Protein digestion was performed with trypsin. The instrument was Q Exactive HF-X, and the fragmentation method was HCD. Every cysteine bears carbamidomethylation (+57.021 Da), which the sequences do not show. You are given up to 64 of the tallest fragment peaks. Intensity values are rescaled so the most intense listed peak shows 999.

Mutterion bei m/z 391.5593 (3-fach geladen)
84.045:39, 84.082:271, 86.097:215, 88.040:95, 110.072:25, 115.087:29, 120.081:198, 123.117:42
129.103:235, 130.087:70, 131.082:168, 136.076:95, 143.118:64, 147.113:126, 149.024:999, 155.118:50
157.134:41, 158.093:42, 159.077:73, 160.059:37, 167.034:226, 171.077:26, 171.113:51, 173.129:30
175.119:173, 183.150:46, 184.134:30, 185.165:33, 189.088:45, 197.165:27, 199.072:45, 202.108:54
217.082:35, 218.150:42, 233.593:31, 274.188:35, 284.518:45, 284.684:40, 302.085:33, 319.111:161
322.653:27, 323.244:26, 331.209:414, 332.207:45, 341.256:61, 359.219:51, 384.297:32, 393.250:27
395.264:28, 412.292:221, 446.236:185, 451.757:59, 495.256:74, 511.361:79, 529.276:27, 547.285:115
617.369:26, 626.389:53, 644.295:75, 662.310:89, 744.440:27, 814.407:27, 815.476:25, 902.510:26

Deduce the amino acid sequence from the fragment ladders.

The precursor's neutral mass is 1171.656 Da, given m/z 391.5593 and charge 3+.

Stepping through the y ions from the C-terminus, beginning from water plus a proton (19.018):
y1 175.119: +156.101 = R
y2 274.188: +99.069 = V
y3 331.209: +57.021 = G
y4 446.236: +115.027 = D
y5 547.285: +101.049 = T
y6 662.310: +115.025 = D
From the end of the y ladder to the whole peptide (MH+): 510.35 = residues left unassigned

Stepping through the b ions from the N-terminus, beginning from a proton (1.007):
b(n) 341.256: +340.249 = residues left unassigned
b(n) 412.292: +71.036 = A
b(n) 511.361: +99.069 = V
b(n) 626.389: +115.028 = D

Together the steps give [340.249 Da]AVDTDGVR, with each open stretch written as its mass.

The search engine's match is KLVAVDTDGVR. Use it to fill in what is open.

KLV weighs 340.247, for the gap of 340.249.
The peptide's calculated mass is 1171.656 Da.

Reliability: high
Annotated peaks: 84.082 = imm(K-NH3); 86.097 = imm(L/I); 88.040 = imm(D); 158.093 = y1-NH3; 175.119 = y1; 274.188 = y2; 322.653 = y6-H2O++; 323.244 = b3-H2O; 331.209 = y3; 341.256 = b3; 384.297 = a4; 395.264 = b4-NH3; 412.292 = b4; 446.236 = y4; 511.361 = b5; 529.276 = y5-H2O; 547.285 = y5; 626.389 = b6; 644.295 = y6-H2O; 662.310 = y6; 814.407 = y8-H2O